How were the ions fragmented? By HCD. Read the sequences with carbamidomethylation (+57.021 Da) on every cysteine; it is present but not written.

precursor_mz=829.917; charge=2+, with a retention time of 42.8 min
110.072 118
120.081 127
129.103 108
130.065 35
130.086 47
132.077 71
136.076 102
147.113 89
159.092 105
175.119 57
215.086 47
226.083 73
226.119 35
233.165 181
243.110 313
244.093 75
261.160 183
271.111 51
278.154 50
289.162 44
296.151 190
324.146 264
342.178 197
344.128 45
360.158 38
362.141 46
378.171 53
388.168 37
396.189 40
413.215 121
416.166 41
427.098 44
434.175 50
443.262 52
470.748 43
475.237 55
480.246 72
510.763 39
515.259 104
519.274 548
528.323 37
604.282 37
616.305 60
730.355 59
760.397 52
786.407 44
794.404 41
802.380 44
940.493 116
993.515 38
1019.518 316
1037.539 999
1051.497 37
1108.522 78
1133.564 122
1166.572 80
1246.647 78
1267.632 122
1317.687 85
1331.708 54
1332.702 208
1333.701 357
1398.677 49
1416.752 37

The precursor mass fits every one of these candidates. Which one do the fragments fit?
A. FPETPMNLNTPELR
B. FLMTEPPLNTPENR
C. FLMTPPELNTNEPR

Choice B (FLMTEPPLNTPENR).

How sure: near certain, 99%
Fragment annotation:
mz,ion
1037.539,y9
519.274,y9 2+
1019.518,y9-H2O
261.160,b2
233.165,a2
120.081,imm F
1267.632,y11
413.215,y7-H2O 2+
940.493,y8
515.259,y4
1166.572,y10
244.093,internal EN
226.083,internal EN-H2O
616.305,y5
730.355,y6
175.119,y1
475.237,b4-H2O
1398.677,y12
362.141,internal MTE
344.128,internal MTE-H2O
289.162,y2
470.748,y8 2+
510.763,y9-NH3 2+
604.282,b5-H2O